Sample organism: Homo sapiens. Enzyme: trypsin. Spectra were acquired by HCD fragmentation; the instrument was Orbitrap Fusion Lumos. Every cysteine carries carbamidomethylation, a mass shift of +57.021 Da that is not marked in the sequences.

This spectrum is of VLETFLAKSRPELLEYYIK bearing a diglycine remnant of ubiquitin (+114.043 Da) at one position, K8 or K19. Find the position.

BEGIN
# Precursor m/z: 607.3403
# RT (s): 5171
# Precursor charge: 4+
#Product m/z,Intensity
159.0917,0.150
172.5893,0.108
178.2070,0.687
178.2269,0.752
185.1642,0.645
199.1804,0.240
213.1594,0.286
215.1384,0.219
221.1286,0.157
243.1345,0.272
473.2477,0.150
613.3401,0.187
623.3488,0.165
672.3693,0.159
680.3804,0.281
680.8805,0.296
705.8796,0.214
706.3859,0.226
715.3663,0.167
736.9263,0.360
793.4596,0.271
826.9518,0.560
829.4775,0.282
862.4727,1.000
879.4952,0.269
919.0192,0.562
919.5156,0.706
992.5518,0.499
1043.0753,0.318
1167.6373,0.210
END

Site: K8. Peptide: VLETFLAK(+114.04)SRPELLEYYIK. Evidence: y11 2+ at 705.8796, y5 at 715.3663 and y9 at 1167.6373. Fits K8. Does not fit K19.

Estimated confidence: secure, 98%
Annotation:
y5 715.37
y9 1167.64
y11 2+ 705.88
y12 2+ 826.95
y13 2+ 862.47
y14 2+ 919.02
y15 2+ 992.55
y16 2+ 1043.08
b2 213.16
a2 185.16
internal-LE-CO 215.14
internal-LE 243.13
y11 2+ iso1 706.39
y14 2+ iso1 919.52